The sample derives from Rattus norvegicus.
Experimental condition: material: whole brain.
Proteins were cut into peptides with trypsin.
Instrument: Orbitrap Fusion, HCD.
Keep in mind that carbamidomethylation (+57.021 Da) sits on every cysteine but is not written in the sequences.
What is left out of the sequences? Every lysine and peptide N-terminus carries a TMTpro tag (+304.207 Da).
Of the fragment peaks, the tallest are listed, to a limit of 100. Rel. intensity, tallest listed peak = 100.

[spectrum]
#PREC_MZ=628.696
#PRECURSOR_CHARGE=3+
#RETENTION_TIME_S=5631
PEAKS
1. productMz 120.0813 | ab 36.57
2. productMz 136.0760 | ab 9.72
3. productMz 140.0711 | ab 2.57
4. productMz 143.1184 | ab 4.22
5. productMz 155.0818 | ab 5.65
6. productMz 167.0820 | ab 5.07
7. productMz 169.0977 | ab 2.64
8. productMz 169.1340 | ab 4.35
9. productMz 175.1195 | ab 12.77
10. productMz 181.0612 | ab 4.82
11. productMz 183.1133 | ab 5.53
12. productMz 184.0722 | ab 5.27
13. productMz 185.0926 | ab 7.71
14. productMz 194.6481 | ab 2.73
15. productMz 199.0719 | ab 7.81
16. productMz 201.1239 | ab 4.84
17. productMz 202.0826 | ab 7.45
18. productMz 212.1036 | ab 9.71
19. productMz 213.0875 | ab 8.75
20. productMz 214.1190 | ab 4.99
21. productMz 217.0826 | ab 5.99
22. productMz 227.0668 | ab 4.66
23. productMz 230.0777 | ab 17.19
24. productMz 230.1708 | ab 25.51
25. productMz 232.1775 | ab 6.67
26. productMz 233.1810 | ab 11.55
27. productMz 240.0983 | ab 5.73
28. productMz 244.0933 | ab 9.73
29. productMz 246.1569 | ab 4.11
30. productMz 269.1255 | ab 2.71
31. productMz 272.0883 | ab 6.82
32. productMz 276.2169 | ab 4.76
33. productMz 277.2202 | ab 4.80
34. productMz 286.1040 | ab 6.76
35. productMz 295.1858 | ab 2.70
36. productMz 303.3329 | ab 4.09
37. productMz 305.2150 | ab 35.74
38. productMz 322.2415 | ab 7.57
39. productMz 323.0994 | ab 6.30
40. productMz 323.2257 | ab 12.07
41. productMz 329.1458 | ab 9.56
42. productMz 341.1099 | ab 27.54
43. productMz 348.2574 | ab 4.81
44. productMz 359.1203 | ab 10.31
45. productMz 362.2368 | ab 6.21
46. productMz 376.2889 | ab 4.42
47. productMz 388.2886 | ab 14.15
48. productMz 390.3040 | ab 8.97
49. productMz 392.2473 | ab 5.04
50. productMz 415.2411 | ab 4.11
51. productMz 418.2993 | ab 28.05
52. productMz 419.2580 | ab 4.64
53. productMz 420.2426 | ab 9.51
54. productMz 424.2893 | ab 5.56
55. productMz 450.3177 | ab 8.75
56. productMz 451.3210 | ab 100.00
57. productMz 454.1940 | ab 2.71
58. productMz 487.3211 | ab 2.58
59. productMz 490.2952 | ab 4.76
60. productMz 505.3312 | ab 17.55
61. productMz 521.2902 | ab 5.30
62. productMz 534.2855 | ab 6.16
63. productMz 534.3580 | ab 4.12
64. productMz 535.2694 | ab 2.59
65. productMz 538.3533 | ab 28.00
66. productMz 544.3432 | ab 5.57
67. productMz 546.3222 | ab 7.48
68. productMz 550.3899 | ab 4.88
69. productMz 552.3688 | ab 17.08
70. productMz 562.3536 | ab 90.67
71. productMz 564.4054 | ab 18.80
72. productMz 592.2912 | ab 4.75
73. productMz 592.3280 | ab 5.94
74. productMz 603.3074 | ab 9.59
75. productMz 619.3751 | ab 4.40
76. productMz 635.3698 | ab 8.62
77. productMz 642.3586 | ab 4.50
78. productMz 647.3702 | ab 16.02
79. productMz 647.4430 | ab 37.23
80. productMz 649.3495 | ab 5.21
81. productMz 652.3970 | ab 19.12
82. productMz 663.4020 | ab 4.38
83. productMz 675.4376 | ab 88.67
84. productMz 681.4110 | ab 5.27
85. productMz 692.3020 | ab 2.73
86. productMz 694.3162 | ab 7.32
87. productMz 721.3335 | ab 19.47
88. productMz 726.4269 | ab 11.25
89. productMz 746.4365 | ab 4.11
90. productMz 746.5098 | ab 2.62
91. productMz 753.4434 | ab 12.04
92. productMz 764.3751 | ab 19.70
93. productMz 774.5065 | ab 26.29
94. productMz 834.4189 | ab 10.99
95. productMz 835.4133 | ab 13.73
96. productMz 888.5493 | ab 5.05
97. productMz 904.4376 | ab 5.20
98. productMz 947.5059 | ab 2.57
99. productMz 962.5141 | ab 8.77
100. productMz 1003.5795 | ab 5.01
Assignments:
y1 +K 451.3210
y2 +S 538.3533
y3 +N 652.3970
y4 +T 753.4434
b1 +L 418.2993
b2 +S 505.3312
b3 +G 562.3536
b4 +I 675.4376
b5 +V 774.5065
b6 +N 888.5493
b7 +D 1003.5795
y3-NH3 635.3698
b2-H2O 487.3211
b3-H2O 544.3432
a1 390.3040
a3 534.3580
a4 647.4430
a5 746.5098
VND internal 329.1458
intact tag 305.2150
Interpretation: LSGIVNDQTNSK (prob. 0.99)
Calculated monoisotopic mass: 1883.0609 Da
Explained intensity: 45%
Source protein: Dmx-like 2 (Dmxl2, F1M3W5)
Organism: Rattus norvegicus